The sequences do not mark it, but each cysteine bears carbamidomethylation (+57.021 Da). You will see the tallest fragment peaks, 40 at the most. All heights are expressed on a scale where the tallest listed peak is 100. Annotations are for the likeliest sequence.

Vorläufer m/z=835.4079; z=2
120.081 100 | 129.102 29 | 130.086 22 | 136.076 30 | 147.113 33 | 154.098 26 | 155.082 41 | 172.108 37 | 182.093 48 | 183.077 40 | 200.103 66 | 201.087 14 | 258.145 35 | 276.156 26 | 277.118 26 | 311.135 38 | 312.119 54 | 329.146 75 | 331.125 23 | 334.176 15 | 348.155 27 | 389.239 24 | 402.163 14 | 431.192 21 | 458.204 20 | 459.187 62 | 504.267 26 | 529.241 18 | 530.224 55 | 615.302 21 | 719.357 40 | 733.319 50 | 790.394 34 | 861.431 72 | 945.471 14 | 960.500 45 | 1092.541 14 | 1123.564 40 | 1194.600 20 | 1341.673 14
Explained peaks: Imm-F = 120.081; y(1)-H2O = 129.102; y(1)-NH3 = 130.086; Imm-Y = 136.076; y(1) = 147.113; a(2) = 172.108; b(2)-H2O = 182.093; b(2)-NH3 = 183.077; b(2) = 200.103; int(AE) = 201.087; y(2)-H2O = 258.145; y(2) = 276.156; int(EF) = 277.118; b(3)-H2O = 311.135; b(3)-NH3 = 312.119; b(3) = 329.146; int(SQD) = 331.125; int(AYV) = 334.176; int(AEF) = 348.155; y(3) = 389.239; int(ASQD) = 402.163; b(4)-H2O = 458.204; b(4)-NH3 = 459.187; y(4) = 504.267; b(5)-H2O = 529.241; b(5)-NH3 = 530.224; y(5)-NH3 = 615.302; y(6) = 719.357; y(7) = 790.394; y(8) = 861.431; y(9) = 960.500; y(10) = 1123.564; y(11) = 1194.600; y(12) = 1341.673
Leading candidate: QAEFAYVAASQDLEK [firm]
Elemental formula: C74H112N18O26 | Calculated monoisotopic mass: 1668.7995 Da | Precursor error: +1.0 ppm | Share of listed intensity explained: 88% | Protein: Outer membrane protein TolC (tolC, A0AAW4AV72) | Taxon: Vibrio anguillarum | Neutral mass: 1668.801 Da | Order not fixed by the main ion series: Q1-A2, S10-Q11

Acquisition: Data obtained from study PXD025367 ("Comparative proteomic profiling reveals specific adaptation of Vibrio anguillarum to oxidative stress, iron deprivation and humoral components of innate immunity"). The sample was taken from Vibrio anguillarum. Proteins were cut into peptides with trypsin. The mass spectrometer used was Q Exactive, with HCD as the fragmentation method.